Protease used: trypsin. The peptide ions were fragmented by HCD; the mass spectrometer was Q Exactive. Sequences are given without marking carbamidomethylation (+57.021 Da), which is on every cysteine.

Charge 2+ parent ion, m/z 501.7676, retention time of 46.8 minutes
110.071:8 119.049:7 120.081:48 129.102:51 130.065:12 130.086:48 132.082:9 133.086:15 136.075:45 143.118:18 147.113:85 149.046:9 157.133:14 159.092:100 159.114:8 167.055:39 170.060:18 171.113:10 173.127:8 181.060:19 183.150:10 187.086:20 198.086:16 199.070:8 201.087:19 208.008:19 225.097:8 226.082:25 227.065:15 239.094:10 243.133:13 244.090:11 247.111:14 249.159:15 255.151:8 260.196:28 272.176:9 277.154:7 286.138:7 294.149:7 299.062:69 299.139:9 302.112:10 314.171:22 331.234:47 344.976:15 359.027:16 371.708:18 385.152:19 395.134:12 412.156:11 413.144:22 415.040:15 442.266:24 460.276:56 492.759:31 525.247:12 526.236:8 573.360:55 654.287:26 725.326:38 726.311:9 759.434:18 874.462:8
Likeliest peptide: QDWLEALK, 0.99
Modified residues: none | Chemical formula: C46H71N11O14 | Calculated mass: 1001.5182 Da | Backbone bonds with an ion: 7 of 7
Identified fragments:
- 129.102: y(1)-H2O
- 130.086: y(1)-NH3
- 147.113: y(1)
- 159.092: imm. W
- 201.087: internal EA
- 226.082: b(2)-H2O
- 227.065: b(2)-NH3
- 243.133: internal LE
- 244.090: b(2)
- 260.196: y(2)
- 302.112: internal DW
- 314.171: internal LEA
- 331.234: y(3)
- 371.708: y(6)-NH3++
- 412.156: b(3)-H2O
- 413.144: b(3)-NH3
- 442.266: y(4)-H2O
- 460.276: y(4)
- 492.759: precursor-H2O++
- 525.247: b(4)-H2O
- 573.360: y(5)
- 654.287: b(5)-H2O
- 725.326: b(6)-H2O
- 726.311: b(6)-NH3
- 759.434: y(6)
- 874.462: y(7)